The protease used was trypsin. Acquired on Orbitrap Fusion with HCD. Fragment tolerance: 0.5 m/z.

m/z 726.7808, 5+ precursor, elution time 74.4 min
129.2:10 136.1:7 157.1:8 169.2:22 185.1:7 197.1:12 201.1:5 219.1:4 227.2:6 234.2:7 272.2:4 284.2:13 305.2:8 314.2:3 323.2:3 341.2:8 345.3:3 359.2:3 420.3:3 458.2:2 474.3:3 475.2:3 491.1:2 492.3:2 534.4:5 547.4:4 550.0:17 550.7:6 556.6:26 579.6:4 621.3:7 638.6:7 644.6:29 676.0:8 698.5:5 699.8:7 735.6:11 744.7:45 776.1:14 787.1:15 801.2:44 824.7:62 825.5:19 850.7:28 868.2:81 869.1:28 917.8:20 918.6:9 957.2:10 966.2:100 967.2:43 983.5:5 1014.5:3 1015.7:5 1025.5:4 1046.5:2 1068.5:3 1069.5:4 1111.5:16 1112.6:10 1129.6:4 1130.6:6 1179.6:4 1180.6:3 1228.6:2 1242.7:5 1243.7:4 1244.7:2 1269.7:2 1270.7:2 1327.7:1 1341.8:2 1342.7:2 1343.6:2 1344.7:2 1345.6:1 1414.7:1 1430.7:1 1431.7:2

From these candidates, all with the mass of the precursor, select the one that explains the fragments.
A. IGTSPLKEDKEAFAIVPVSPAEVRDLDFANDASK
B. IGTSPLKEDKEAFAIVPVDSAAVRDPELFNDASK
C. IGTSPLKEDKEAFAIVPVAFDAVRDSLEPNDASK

Best fit: A

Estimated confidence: 0.99
Explained peaks:
| m/z | ion |
|---|---|
| 966.2 | y18^2+ |
| 868.2 | y16^2+ |
| 824.7 | y15^2+ |
| 744.7 | b14^2+ |
| 801.2 | b15^2+ |
| 644.6 | y18^3+ |
| 850.7 | b16^2+ |
| 917.8 | y17^2+ |
| 776.1 | y14^2+ |
| 129.2 | y1-H2O |
| 957.2 | y18-H2O^2+ |
| 305.2 | y3 |
| 676.0 | y12^2+ |
| 341.2 | b4-H2O |
| 234.2 | y2 |
| 534.4 | y5 |
| 272.2 | b3 |
| 1069.5 | b10 |
| 359.2 | b4 |
| 420.3 | y4 |
| 1269.7 | b12 |